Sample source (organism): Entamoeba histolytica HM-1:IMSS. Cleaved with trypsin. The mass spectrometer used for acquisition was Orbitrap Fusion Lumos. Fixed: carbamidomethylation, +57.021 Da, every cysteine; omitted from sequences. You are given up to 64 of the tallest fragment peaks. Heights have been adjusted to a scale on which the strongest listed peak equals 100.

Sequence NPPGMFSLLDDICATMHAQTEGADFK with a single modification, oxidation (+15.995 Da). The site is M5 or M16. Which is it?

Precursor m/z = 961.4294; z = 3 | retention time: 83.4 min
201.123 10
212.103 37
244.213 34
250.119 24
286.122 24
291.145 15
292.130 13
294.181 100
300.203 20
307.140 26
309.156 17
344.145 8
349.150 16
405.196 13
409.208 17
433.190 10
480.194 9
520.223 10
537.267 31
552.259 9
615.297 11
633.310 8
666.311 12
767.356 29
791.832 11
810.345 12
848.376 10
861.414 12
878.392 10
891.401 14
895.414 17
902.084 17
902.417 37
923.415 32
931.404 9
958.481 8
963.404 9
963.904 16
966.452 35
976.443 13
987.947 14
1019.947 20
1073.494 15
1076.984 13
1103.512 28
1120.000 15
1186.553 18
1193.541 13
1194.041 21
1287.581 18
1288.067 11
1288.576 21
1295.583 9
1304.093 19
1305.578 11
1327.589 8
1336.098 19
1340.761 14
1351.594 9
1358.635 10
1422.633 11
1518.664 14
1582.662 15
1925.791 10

The modification is assigned to M16: NPPGMFSLLDDICATM(+15.99)HAQTEGADFK. Fits M16, not M5: y18++ at 1019.947, y20++ at 1120.000 and y14 at 1582.662.

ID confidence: high
Identified fragments: 294.181 (y2) | 212.103 (b2) | 966.452 (y9) | 923.415 (y25+++) | 537.267 (y5) | 767.356 (y7) | 1103.512 (y10) | 286.122 (internal PGM) | 1194.041 (y21++ iso1) | 1019.947 (y18++) | 1336.098 (y24++) | 1304.093 (y24-CH4SO++) | 1186.553 (y11-CH4SO) | 1287.581 (y23++) | 309.156 (b3) | 409.208 (y3) | 895.414 (y8) | 349.150 (b4-NH3) | 963.904 (y17++ iso1) | 1582.662 (y14) | 1120.000 (y20++) | 291.145 (b3-H2O) | 1518.664 (y14-CH4SO) | 987.947 (y18-CH4SO++) | 292.130 (b3-NH3) | 1193.541 (y21++) | 666.311 (y6) | 1422.633 (y13) | 791.832 (y14++) | 433.190 (internal PGMF) | 848.376 (y15++) | 1358.635 (y13-CH4SO) | 878.392 (y8-NH3) | 201.123 (internal SL) | 520.223 (internal PGMFS) | 1925.791 (y17) | 1351.594 (y12) | 480.194 (b5-NH3) | 963.404 (y17++) | 552.259 (y10++) | 931.404 (y17-CH4SO++) | 344.145 (internal LDD) | 633.310 (internal PGMFSL) | 1327.589 (y24-NH3++)